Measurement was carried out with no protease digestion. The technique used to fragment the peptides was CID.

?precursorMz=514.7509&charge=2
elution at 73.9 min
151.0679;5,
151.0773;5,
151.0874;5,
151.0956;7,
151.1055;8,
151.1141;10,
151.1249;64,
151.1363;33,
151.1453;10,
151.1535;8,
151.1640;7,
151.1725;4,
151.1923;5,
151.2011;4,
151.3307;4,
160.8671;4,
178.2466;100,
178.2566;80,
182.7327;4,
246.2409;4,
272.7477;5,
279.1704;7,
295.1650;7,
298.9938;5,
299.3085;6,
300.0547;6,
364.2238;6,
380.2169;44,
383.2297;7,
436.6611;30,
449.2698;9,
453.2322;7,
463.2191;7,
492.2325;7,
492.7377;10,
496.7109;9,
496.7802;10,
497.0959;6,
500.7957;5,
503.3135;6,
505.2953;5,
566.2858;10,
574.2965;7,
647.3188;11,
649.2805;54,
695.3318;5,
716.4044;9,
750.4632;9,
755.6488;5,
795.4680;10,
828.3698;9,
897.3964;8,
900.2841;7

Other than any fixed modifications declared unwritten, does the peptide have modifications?
No, none.

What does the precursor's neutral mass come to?
By the relation M = (m/z − 1.00728) × 2, M is 1027.487 Da.

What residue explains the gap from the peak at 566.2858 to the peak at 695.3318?
That is a gap of 129.0460, so it matches glutamate (E) (residue mass 129.0426).

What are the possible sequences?
GLYEGEFTL
Est. probability: 0.95
Alternative assignments: none

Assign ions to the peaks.
380.2169 y3+, 463.2191 b4+, 566.2858 y5+, 649.2805 b6+, 695.3318 y6+, 897.3964 b8+

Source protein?
Membrane-bound transcription factor site-1 protease (MBTPS1, Q14703), residues 772 to 780.